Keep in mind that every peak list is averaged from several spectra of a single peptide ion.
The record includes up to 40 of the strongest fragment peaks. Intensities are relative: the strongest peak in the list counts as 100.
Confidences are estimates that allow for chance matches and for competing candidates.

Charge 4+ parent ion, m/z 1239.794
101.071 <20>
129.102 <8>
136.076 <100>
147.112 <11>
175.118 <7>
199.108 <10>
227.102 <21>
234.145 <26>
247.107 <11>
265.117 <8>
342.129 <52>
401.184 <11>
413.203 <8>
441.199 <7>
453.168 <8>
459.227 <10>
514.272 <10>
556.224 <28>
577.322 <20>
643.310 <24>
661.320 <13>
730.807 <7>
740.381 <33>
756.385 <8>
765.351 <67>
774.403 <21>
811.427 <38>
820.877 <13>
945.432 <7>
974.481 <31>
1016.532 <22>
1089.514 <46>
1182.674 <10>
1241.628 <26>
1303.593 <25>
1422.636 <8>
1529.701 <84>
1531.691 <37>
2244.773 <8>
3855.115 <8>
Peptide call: IGM(ox)TLEIELGC(cam)TGGEEDGVDNSHM(ox)DASALYTQPEDVDYAYTELSK
Reliability: probable, 90%
Mods: oxidation on M3, carbamidomethylation on C11 and oxidation on M24 | Explained intensity: 84% | Backbone bonds with an ion: 12 of 44 | Protein: Fructose-bisphosphate aldolase class 2 (fbaA, P0AB71) | Residues: 168-212 | Protein's organism: Escherichia coli
Ions assigned: 101.071 imm Q; 129.102 y1-H2O; 136.076 imm Y; 147.112 y1; 199.108 int. PE-CO; 227.102 int. PE; 234.145 y2; 247.107 int. YT-H2O; 265.117 int. YT; 342.129 int. PED; 401.184 b4-H2O; 441.199 int. PEDV; 514.272 b5-H2O; 556.224 int. PEDVD; 577.322 y5; 643.310 b6-H2O; 661.320 b6; 740.381 y6; 756.385 b7-H2O; 765.351 y13²⁺; 774.403 b7; 811.427 y7; 820.877 y14-NH3²⁺; 974.481 y8; 1016.532 b9; 1089.514 y9; 1303.593 y11; 1529.701 y13

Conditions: Material from Escherichia coli was analysed. Ions fragmented via HCD.